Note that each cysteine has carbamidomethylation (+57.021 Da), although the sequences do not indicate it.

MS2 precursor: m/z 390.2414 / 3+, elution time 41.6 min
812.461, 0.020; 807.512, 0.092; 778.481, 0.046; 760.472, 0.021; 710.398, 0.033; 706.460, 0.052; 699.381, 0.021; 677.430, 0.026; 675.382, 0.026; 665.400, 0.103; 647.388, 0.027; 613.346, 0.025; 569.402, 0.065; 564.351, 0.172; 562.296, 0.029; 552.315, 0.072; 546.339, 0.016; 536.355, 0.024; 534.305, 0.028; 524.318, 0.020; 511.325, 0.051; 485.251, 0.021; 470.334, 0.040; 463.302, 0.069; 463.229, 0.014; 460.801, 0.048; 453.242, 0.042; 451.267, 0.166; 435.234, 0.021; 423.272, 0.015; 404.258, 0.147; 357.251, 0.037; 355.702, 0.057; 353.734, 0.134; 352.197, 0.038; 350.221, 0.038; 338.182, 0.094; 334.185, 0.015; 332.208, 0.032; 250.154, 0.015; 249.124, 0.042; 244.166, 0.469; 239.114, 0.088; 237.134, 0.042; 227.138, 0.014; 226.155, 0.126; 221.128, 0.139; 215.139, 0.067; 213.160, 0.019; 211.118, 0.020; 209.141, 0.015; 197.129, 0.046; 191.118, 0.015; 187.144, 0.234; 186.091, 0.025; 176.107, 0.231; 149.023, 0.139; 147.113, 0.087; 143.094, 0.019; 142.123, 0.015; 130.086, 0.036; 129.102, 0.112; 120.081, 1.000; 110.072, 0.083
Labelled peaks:
  147.113 y1 +K
  244.166 y2 +P
  357.251 y3 +I
  470.334 y4 +L
  569.402 y5 +V
  706.460 y6 +H
  353.734 y6²⁺
  807.512 y7 +T
  404.258 y7²⁺
  460.801 y8²⁺ +I
  511.325 y9²⁺ +T
  249.124 b2 +FT
  699.381 b6
  812.461 b7 +L
  129.102 y1-H2O
  130.086 y1-NH3
  226.155 y2-H2O
  227.138 y2-NH3
  221.128 a2
  187.144 internal-TI-CO
  197.129 internal-TI-H2O
  209.141 internal-HV-CO
  211.118 internal-TH-CO
  213.160 internal-VL
  215.139 internal-TI
  237.134 internal-HV
  239.114 internal-TH
  334.185 internal-ITH-H2O
  338.182 internal-THV
  350.221 internal-HVL
  352.197 internal-ITH
  451.267 internal-ITHV
  453.242 internal-TITH
  463.302 internal-HVLI
  110.072 Imm-H
  120.081 Imm-F
Candidate peptides:
* FTITHVLIPK (very high)
Formula: C57H93N13O13 | Theoretical neutral mass: 1167.7016 Da | Precursor error: +0.7 ppm | Bonds covered: 9 of 9 | Protein: STAM-binding protein (STAMBP, O95630) | Position in protein: 294-303 | Organism: Homo sapiens | Residues the ladder does not order: none

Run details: The sample was obtained from Homo sapiens. The method of fragmentation was HCD.